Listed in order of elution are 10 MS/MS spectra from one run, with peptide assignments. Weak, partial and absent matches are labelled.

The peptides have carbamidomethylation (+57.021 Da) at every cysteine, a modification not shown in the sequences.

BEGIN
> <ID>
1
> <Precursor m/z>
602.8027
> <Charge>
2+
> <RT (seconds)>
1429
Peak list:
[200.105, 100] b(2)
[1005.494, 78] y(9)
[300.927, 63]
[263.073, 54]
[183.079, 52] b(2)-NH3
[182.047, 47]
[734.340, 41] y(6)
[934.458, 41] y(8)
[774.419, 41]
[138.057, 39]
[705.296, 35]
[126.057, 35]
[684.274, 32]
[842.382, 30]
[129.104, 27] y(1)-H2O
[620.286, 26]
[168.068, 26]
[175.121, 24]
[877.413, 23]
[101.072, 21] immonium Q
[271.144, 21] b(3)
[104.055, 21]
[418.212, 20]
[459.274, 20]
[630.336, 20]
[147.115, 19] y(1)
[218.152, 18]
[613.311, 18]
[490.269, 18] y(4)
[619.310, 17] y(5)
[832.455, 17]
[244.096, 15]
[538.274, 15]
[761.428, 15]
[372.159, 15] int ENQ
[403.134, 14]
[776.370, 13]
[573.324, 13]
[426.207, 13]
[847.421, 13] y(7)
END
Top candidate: AQASIDENQTK
Chance of being right: 0.99
Modifications: none

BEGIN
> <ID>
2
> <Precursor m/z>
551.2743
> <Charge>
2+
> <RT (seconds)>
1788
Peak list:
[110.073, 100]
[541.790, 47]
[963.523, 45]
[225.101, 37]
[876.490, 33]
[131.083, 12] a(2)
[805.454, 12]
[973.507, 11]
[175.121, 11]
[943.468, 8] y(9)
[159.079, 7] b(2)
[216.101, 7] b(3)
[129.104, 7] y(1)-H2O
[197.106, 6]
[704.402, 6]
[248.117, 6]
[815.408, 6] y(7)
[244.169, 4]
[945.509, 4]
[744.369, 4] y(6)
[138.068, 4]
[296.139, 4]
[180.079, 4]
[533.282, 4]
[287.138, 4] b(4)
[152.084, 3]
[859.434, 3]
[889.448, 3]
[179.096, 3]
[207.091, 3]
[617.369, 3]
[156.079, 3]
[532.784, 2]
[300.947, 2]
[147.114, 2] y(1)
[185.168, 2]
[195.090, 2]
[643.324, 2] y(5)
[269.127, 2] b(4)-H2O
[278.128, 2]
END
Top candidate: SAGAATTTYMK
Chance of being right: 0.90
Modifications: none
Further peaks fit a co-eluting peptide: HSATSSLIER [z=2] - 175.121 -> y(1), 225.101 -> b(2), 296.139 -> b(3), 617.369 -> y(5), 704.402 -> y(6), 805.454 -> y(7), 876.490 -> y(8), 963.523 -> y(9)

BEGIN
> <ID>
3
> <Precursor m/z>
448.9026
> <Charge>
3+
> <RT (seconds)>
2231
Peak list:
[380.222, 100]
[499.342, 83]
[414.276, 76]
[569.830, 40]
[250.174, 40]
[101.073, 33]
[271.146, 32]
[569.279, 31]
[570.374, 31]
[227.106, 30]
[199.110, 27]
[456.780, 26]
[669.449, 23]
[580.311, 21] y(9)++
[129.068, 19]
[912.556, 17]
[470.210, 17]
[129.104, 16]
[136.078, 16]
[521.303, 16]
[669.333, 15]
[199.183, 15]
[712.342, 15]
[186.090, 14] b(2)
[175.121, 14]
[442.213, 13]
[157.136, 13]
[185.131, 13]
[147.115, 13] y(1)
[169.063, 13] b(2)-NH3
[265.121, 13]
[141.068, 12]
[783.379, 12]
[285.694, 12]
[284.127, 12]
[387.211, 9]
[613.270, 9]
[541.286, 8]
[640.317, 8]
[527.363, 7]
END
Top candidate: ANPEKLEEWTK
Chance of being right: 0.60

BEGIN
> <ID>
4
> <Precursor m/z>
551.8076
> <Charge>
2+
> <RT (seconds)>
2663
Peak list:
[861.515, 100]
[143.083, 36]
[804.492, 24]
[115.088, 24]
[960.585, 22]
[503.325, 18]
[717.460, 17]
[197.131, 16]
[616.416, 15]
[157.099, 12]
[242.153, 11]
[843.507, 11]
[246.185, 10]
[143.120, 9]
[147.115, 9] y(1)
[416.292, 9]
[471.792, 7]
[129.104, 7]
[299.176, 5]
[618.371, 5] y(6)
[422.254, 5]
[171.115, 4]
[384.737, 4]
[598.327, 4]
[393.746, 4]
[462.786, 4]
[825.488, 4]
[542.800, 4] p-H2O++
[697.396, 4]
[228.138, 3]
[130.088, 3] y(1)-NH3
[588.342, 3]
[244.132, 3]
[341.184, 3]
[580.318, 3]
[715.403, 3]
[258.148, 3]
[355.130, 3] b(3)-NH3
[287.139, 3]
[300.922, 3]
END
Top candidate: QQDLPFGVAK
Chance of being right: 0.60

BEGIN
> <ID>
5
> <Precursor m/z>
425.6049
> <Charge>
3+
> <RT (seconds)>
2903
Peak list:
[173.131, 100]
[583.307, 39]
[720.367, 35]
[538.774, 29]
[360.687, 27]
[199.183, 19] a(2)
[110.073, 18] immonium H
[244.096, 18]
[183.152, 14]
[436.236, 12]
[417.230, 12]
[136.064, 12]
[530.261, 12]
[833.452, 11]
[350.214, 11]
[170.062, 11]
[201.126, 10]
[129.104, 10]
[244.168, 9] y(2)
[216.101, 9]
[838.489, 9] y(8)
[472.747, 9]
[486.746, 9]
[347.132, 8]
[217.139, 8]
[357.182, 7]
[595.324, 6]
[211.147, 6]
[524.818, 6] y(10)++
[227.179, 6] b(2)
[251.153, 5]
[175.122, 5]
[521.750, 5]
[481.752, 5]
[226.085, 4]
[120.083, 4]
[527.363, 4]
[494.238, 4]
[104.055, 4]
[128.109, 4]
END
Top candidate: LLPLTTALHAPK
Chance of being right: 0.90
Modifications: none

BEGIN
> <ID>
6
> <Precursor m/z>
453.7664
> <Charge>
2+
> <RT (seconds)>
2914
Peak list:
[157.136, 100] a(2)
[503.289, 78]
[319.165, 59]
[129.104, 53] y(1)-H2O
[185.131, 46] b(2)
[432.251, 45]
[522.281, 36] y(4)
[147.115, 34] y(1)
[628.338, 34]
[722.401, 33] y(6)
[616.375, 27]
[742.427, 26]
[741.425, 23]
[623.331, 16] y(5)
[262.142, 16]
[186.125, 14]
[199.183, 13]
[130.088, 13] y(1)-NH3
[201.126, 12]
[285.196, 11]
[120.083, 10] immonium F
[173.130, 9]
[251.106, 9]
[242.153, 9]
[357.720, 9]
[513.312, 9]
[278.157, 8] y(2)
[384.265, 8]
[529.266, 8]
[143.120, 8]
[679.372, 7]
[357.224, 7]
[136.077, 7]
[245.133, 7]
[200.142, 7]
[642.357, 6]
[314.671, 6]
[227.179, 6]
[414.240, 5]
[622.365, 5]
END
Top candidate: AIVTPFMK
Chance of being right: 0.99
Modifications: none
Further peaks fit a co-eluting peptide: VGKVEDILALGDK [z=3] - 262.142 -> y(2), 285.196 -> b(3), 319.165 -> y(3), 384.265 -> b(4), 432.251 -> y(4), 503.289 -> y(5), 513.312 -> b(5), 616.375 -> y(6), 628.338 -> b(6), 741.425 -> b(7)

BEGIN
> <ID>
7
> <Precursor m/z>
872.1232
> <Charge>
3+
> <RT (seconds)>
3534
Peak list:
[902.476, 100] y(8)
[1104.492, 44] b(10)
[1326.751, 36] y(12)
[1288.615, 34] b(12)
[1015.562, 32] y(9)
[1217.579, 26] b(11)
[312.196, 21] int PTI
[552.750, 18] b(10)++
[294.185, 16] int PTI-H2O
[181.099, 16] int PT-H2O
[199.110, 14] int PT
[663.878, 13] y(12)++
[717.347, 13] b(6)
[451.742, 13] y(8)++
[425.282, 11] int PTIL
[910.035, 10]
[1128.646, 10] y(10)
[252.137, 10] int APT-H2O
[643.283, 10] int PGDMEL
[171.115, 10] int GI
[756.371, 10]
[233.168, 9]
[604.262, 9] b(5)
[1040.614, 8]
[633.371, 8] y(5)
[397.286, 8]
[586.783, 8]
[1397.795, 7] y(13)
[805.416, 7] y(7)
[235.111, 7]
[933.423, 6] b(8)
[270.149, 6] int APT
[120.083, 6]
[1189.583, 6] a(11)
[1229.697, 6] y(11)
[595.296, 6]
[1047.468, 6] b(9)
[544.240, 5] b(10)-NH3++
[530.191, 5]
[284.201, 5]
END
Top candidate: ATMHYLSENGIAPTILPGDMELLK
Chance of being right: 0.99
Modifications: none

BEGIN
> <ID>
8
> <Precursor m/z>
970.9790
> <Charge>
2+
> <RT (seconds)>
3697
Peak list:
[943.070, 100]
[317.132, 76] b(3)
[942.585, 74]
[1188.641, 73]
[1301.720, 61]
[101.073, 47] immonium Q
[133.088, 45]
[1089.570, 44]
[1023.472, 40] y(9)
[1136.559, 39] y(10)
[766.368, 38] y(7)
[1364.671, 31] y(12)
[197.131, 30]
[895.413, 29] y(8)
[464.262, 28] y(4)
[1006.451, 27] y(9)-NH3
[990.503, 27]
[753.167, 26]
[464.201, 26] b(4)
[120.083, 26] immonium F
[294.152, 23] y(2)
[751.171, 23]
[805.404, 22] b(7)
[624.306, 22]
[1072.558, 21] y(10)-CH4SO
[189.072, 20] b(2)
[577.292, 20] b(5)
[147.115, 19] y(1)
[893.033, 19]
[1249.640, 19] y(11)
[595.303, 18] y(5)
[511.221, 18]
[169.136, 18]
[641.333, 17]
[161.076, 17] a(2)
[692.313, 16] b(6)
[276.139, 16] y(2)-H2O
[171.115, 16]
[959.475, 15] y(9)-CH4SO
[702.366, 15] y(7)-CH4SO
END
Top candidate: GMQFLDLIQEGNMGLM(+15.99)K
Chance of being right: 0.99
Modifications: oxidation on M16
Further peaks fit a co-eluting peptide: VAENNLIVVDALNFDAPK [z=2] - 171.115 -> b(2), 641.333 -> b(6), 990.503 -> y(9), 1089.570 -> y(10), 1188.641 -> y(11), 1301.720 -> y(12)

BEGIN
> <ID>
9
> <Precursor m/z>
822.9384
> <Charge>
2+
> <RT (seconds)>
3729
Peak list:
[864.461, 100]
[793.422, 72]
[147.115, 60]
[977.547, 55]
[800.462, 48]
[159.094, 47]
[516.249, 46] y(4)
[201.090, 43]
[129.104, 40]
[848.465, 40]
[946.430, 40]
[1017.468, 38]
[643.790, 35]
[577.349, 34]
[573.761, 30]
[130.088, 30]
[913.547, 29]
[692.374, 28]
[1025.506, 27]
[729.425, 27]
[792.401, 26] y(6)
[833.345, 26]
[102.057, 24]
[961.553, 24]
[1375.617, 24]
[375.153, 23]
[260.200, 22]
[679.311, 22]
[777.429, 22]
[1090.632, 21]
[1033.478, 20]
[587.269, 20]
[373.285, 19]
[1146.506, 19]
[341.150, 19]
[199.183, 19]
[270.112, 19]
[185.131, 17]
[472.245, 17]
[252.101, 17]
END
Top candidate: (-17.03)-QLIVTDSIYLPEDR
Chance of being right: 0.60
Could also be: HRFSNPLSGM(+15.99)IELK (confidence 0.05)

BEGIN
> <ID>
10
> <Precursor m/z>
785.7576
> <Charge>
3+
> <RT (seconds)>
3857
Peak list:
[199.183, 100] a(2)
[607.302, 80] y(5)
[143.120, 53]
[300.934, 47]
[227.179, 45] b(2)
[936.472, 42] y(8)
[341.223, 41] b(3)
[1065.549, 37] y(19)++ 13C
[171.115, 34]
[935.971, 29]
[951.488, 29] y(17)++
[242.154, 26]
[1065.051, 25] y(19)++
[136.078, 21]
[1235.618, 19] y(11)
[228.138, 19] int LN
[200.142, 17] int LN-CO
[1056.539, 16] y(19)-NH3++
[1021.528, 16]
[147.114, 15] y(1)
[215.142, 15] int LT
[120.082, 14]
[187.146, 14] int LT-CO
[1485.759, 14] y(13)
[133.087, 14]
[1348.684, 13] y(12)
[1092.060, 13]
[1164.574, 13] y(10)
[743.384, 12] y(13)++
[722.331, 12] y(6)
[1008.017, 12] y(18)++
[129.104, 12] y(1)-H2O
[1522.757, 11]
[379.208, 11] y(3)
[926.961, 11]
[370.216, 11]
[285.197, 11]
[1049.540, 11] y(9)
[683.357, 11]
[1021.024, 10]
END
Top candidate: LLNLTDSIHLADLTIDPMTMK
Chance of being right: 0.99
Modifications: none

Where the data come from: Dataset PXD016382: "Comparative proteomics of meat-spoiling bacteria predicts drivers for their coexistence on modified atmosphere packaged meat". Sample details: material: bacterial cells; medium: meat simulation medium; time: exponential growth phase. Protein cleavage by trypsin. Spectra from Q Exactive HF-X, fragmentation method HCD.